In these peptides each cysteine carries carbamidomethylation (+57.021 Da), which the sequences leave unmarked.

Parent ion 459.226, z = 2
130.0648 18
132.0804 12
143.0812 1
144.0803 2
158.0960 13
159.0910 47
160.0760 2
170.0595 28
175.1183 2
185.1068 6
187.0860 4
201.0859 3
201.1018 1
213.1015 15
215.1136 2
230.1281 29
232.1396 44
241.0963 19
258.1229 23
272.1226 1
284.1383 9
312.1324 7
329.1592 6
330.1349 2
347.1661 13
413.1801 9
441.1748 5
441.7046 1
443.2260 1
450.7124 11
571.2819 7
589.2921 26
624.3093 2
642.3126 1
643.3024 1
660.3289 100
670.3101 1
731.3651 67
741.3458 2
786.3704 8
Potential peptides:
1. WAAELDGR (confidence 99%)
Formula: C40H60N12O13; Calculated mass: 916.4403 Da; Matched intensity: 70%; Cleavages seen: 6 of 7; Measured neutral mass: 916.437 Da
Fragment ions:
mz,ion
175.1183,y1 +R
232.1396,y2 +G
347.1661,y3 +D
589.2921,y5 +EL
660.3289,y6 +A
731.3651,y7 +A
258.1229,b2 +WA
329.1592,b3 +A
571.2819,b5 +EL
215.1136,y2-NH3
443.2260,y4-NH3
642.3126,y6-H2O
643.3024,y6-NH3
230.1281,a2
450.7124,p-NH3++
143.0812,AA internal
201.0859,AE internal
272.1226,AAE internal
159.0910,imm W

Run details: The sample was prepared from Homo sapiens. Digestion was done with trypsin. Peptides were fragmented with HCD.